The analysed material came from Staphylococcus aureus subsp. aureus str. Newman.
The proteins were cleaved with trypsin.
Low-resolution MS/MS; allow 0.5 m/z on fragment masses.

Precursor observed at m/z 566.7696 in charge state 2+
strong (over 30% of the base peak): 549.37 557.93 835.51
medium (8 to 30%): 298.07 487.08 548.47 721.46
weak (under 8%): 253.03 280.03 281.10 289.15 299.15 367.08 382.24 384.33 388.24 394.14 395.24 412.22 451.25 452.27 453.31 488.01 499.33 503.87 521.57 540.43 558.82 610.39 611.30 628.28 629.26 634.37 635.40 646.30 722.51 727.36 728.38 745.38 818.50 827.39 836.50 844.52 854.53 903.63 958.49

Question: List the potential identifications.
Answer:
1) C(+57.02)HNSFVVNR: 0.99

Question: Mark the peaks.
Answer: 289.15 y2, 388.24 y3, 634.37 y5, 721.46 y6, 835.51 y7, 298.07 b2, 412.22 b3, 499.33 b4, 745.38 b6, 844.52 b7, 395.24 b3-NH3, 728.38 b6-NH3, 384.33 a3, 487.08 y8++ or y4, 557.93 precursor-H2O++, 635.40 y5 isotope, 722.51 y6 isotope, 836.50 y7 isotope

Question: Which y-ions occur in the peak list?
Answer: y2, y3, y5, y6 and y7.